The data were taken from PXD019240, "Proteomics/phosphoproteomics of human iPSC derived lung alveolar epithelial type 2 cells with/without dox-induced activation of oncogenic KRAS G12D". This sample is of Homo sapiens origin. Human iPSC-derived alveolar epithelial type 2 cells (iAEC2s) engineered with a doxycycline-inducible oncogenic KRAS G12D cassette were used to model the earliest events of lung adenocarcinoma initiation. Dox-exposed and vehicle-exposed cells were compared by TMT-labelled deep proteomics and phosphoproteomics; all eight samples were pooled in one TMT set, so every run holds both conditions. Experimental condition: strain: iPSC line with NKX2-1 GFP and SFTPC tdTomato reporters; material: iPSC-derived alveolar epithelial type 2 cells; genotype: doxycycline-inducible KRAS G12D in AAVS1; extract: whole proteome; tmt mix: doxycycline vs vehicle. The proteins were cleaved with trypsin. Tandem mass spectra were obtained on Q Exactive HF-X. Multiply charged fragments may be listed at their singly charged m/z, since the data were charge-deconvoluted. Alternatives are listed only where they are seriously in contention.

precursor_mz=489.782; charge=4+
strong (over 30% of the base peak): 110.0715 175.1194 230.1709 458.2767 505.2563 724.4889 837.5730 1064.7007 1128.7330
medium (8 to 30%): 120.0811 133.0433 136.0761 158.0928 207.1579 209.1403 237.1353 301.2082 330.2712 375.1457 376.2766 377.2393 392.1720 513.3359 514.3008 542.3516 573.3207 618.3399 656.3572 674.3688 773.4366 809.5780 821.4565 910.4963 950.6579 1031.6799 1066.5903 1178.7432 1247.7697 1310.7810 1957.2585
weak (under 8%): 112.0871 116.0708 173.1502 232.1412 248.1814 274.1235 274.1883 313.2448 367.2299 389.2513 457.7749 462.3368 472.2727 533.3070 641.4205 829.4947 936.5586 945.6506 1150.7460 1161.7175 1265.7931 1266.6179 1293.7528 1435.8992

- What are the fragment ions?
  {"110.07": "H immonium", "112.09": "R-NH3 immonium", "133.04": "C(cam) immonium", "158.09": "y1-NH3", "175.12": "y1", "230.17": "intact tag", "232.14": "y2", "274.12": "C[+57.0215]L internal", "367.23": "b1", "375.15": "y3-NH3", "392.17": "y3", "505.26": "y4", "618.34": "y5", "724.49": "b2", "809.58": "a3", "837.57": "b3", "950.66": "b4", "1064.70": "b5", "1150.75": "a6", "1161.72": "b6-NH3", "1178.74": "b6"}

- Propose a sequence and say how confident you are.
  [+229.1629]-HK[+229.1629]LINNC[+57.0215]LIC[+57.0215]GR (confidence 99%)

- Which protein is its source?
  Activating signal cointegrator 1 (TRIP4, Q15650), residues 178 to 189.